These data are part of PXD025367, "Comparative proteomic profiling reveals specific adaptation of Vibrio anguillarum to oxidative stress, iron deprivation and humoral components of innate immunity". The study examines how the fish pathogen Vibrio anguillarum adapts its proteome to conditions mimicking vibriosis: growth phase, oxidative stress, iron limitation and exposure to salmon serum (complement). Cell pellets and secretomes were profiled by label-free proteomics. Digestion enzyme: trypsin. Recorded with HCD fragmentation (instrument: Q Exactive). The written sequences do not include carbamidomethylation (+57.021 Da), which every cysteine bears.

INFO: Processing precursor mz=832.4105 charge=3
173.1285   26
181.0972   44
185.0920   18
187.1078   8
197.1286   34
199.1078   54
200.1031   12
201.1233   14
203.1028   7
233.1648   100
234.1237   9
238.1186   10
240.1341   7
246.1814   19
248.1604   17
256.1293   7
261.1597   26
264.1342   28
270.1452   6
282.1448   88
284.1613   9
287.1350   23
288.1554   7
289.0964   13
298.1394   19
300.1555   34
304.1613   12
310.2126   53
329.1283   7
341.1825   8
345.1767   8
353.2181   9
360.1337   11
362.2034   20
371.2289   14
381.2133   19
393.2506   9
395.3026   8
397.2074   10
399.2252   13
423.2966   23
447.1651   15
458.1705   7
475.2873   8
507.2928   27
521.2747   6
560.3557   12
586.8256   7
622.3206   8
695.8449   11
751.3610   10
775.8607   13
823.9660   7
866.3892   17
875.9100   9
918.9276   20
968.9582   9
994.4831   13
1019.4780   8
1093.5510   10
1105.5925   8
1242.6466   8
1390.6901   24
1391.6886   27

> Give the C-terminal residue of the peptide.
Lysine (K).

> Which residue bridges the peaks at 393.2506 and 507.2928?
The gap equals 114.0422 and corresponds to asparagine (N), which has a residue mass of 114.0429.

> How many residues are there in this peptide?
22 residues in total.

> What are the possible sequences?
LFPTTVSAQCPAEVKDEDNFVK
Match confidence: almost certain

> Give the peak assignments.
| m/z | ion |
|---|---|
| 233.1648 | a2 |
| 282.1448 | int(PTT-H2O) |
| 300.1555 | int(PTT) |
| 197.1286 | y3²⁺ |
| 507.2928 | y4 |
| 1391.6886 | y12+i |
| 261.1597 | b2 |
| 1390.6901 | y12 |
| 287.1350 | int(SAQ) |
| 918.9276 | y16²⁺ |
| 246.1814 | y2 |
| 298.1394 | int(PAE) |
| 866.3892 | y7 |
| 447.1651 | int(SAQC) |
| 994.4831 | y8 |
| 775.8607 | y13²⁺ |
| 399.2252 | int(PTTV) |
| 360.1337 | int(AQC) |
| 695.8449 | y12²⁺ |
| 1093.5510 | y9 |
| 751.3610 | y6 |
| 397.2074 | int(PAEV) |
| 393.2506 | y3 |
| 622.3206 | y5 |
| 458.1705 | int(CPAE) |
| 329.1283 | int(CPA) |
| 288.1554 | int(TVS) |
| 270.1452 | int(TVS-H2O) |

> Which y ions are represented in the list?
y2, y3, y4, y5, y6, y7, y8, y9, y12, y13 and y16.

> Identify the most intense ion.
m/z 233.1648 corresponds to a2, i.e. the first 2 residues (LF), charge 1+, minus CO.

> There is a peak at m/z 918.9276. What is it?
m/z: 918.9276 | Ion: y16²⁺ | Description: the last 16 residues (SAQCPAEVKDEDNFVK), charge 2+

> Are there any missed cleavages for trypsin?
The chain stayed uncut after K15, which makes 1.